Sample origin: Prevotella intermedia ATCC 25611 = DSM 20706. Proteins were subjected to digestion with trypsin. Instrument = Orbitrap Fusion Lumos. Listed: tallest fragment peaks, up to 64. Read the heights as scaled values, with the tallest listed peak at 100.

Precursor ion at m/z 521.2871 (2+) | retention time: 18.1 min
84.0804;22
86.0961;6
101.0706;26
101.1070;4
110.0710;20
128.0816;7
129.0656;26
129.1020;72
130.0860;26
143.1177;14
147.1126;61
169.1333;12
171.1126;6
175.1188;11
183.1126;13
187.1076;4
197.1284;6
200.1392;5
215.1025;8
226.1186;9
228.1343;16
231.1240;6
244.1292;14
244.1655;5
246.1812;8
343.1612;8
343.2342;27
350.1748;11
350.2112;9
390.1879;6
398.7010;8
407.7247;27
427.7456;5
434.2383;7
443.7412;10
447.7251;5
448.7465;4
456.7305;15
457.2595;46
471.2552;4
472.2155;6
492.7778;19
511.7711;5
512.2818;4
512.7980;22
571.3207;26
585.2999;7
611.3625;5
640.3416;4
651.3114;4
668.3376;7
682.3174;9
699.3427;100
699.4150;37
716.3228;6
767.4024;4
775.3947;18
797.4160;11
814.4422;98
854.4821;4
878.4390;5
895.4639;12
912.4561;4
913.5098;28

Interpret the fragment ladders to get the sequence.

Precursor m/z = 521.2871, charge = 2+, neutral mass = 1040.560 Da.

From a start of water plus a proton (19.018), the y ions read from the C-terminal end:
y1 147.1126: +128.0948 = K
y2 246.1812: +99.0686 = V
y3 343.2342: +97.0530 = P
y5 571.3207: +228.0865 = a gap (could be M + P, or N + N, in either order)
y6 699.4150: +128.0943 = K
y7 814.4422: +115.0272 = D
y8 913.5098: +99.0676 = V
Intact peptide (MH+) less the final y ion: 128.06 = a gap (could be Q, or A + G, in either order)

b ladder as read from the N-terminus, with a proton (1.007) as the base:
b ion 129.0656: +128.0583 = a gap (could be Q, or A + G, in either order)
b ion 228.1343: +99.0687 = V
b ion 343.1612: +115.0269 = D
b ion 471.2552: +128.0940 = K
b ion 585.2999: +114.0447 = N
b ion 699.3427: +114.0428 = N
b ion 895.4639: +196.1212 = a gap (could be P + V, in either order)
Final b -> MH+ less water: 128.09 = K

Putting the steps together: (128.0583 Da)VDKNNPVK. This is not a full sequence.

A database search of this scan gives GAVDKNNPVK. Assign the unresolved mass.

128.0583 = GA (calculated 128.059)
Peptide mass: 1040.561 Da (calculated).

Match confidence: 99%
Annotated peaks: 699.34: b7 | 814.44: y7 | 129.10: y1-H2O | 147.11: y1 | 457.26: y8 2+ | 699.42: y6 | 913.51: y8 | 343.23: y3 | 407.72: y7 2+ | 129.07: b2 | 130.09: y1-NH3 | 571.32: y5 | 101.07: a2 | 84.08: K-NH3 immonium | 492.78: y9 2+ | 228.13: b3 | 143.12: int(AV-CO) | 244.13: int(DK) | 169.13: int(PV-CO) | 895.46: b9 | 350.17: b7 2+ | 797.42: y7-NH3 | 682.32: b7-NH3 | 350.21: y6 2+ | 398.70: b8 2+ | 215.10: int(VD) | 343.16: b4 | 246.18: y2 | 585.30: b6 | 197.13: int(PV) | 472.22: int(DKNN) | 390.19: b8-NH3 2+ | 171.11: int(AV) | 200.14: a3 | 878.44: b9-NH3 | 101.11: K immonium | 512.28: parent-H2O 2+ | 187.11: int(VD-CO) | 448.75: y8-NH3 2+ | 471.26: b5